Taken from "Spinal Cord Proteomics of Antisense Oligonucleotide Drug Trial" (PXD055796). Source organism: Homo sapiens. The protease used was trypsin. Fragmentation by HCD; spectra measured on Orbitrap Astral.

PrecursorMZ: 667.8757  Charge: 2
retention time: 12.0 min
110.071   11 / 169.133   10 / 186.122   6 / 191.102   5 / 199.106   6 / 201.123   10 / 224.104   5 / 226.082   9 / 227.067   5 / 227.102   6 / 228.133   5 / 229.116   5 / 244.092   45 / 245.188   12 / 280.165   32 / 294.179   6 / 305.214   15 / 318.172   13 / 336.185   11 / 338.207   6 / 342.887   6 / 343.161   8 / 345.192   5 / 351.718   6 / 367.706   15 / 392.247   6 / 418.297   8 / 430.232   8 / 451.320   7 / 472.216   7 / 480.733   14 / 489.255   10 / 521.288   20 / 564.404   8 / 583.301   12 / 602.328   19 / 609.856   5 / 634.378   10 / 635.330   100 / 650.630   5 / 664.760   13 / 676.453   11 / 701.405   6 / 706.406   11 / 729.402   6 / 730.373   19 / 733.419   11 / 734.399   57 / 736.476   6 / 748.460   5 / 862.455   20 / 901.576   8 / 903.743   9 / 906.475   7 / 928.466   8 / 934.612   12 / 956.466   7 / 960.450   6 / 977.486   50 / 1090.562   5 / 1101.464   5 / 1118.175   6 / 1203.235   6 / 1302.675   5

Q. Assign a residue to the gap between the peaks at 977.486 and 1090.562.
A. Delta = 113.076; match: leucine or isoleucine (L/I) (residue mass 113.084).

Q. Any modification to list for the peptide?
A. Affirmative: a TMTpro tag on the N-terminus.

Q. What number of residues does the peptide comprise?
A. A total of 9 residues.

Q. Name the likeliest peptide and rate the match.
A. [TMTpro]-SENVQDLLL, probability 0.99

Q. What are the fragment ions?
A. 245.19: y2+, 305.21: tag ion, 343.16: internal ENV, 392.25: b1+, 521.29: b2+, 635.33: b3+, 706.41: a4+, 734.40: b4+, 862.46: b5+, 960.45: b6-NH3+, 977.49: b6+, 1090.56: b7+

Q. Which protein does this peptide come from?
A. Heat shock-related 70 kDa protein 2 (HSPA2, P54652), residues 388 to 396 (not unique: other genes encoding it, 2).

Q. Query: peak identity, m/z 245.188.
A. That peak, m/z 245.188, is y2+: the last 2 residues (LL), charge 1+.

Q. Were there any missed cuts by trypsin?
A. The peptide contains none.

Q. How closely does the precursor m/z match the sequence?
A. The computed m/z is 667.8780; the error is therefore -3.4 ppm.